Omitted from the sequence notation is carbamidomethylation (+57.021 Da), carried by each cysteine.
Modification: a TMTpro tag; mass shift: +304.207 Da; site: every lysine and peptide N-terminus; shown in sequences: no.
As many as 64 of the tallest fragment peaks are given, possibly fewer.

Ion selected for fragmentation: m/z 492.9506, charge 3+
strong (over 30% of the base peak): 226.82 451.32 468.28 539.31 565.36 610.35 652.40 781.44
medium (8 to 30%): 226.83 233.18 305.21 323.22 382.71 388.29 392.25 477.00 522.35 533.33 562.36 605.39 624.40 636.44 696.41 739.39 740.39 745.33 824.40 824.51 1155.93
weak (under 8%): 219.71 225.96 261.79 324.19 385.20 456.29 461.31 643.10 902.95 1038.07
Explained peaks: 451.32 y1 | 565.36 y2 | 696.41 y3 | 468.28 b1 | 539.31 b2 | 652.40 b3 | 781.44 b4 | 624.40 a3 | 305.21 whole tag
Shortlist:
#1 YALEMNK, probability 99%
Mods: only the fixed ones
Chemical formula: C54[13C]14H111N11[15N]4O18S
Mass error: -0.2 ppm
Explained intensity: 47%
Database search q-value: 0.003
Source protein: DUF192 domain-containing protein (Bd0062, Q6MRL5)
Protein positions: 118-124
Protein's organism: Bdellovibrio bacteriovorus
Residues whose order the peaks leave open: none

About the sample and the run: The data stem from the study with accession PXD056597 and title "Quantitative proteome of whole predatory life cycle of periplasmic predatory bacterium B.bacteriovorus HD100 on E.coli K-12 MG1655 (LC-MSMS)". The sample material stems from Bdellovibrio bacteriovorus HD100. Conditions of this sample: strain: HD100 and K-12 MG1655; material: cell pellet; genotype: wild type; medium: Ca/HEPES buffer. The proteins underwent trypsin digestion. Spectrometer: Orbitrap Fusion Lumos.